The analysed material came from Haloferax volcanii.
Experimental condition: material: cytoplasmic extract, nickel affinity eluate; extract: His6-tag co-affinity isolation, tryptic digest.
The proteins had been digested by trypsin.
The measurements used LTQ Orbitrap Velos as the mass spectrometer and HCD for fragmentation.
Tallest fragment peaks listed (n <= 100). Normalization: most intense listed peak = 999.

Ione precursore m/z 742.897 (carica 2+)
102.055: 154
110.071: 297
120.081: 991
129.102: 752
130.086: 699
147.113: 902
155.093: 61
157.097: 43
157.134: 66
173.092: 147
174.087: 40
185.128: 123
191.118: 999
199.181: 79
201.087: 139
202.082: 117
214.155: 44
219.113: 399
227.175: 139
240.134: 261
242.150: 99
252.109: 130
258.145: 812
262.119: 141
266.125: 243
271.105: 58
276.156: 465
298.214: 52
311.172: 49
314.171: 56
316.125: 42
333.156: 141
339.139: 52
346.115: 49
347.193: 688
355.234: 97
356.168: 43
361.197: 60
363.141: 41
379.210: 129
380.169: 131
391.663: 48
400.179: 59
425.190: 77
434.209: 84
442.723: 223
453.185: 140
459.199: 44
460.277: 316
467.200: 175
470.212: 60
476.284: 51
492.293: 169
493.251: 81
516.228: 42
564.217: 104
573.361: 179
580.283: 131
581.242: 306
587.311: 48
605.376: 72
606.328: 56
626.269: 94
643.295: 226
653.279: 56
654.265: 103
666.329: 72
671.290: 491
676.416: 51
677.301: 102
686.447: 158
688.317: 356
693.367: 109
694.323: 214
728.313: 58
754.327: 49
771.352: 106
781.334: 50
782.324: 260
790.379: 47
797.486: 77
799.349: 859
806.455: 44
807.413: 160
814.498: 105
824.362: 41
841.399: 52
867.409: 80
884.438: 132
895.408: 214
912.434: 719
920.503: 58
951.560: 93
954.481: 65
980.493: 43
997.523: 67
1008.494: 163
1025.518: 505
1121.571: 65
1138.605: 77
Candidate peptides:
1. AFNSNHQILLAEK | 0.99
Chemical formula: C66H105N19O20; Theoretical neutral mass: 1483.7783 Da; Intensity explained: 80%; Cleavages seen: 10 of 12; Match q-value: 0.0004; Source protein: DNA repair and recombination protein RadA (radA, Q48328); Location: 198-210; Order not shown by the fragments: A1-F2, S4-N5
Assigned peaks:
- 102.055: immonium E
- 110.071: immonium H
- 120.081: immonium F
- 129.102: y_1-H2O
- 130.086: y_1-NH3
- 147.113: y_1
- 157.134: int LA-CO
- 173.092: int AE-CO
- 174.087: int NS-CO
- 185.128: int LA
- 191.118: a_2
- 199.181: int IL-CO
- 201.087: int AE
- 202.082: int NS
- 214.155: int QI-CO
- 219.113: b_2
- 227.175: int IL
- 242.150: int QI
- 252.109: int NH
- 258.145: y_2-H2O
- 262.119: int FN
- 266.125: int HQ
- 276.156: y_2
- 298.214: int LLA
- 314.171: int LAE
- 316.125: int NSN
- 333.156: b_3
- 339.139: int SNH
- 347.193: y_3
- 355.234: int QIL
- 379.210: int HQI
- 380.169: int NHQ
- 391.663: b_7-NH3 2+
- 400.179: b_7 2+
- 453.185: int NSNH
- 460.277: y_4
- 467.200: int SNHQ
- 476.284: y_8 2+
- 492.293: int HQIL
- 493.251: int NHQI
- 573.361: y_5
- 643.295: a_6
- 653.279: b_6-H2O
- 654.265: b_6-NH3
- 671.290: b_6
- 686.447: y_6
- 771.352: a_7
- 781.334: b_7-H2O
- 782.324: b_7-NH3
- 799.349: b_7
- 814.498: y_7
- 884.438: a_8
- 895.408: b_8-NH3
- 912.434: b_8
- 951.560: y_8
- 997.523: a_9
- 1008.494: b_9-NH3
- 1025.518: b_9
- 1121.571: b_10-NH3
- 1138.605: b_10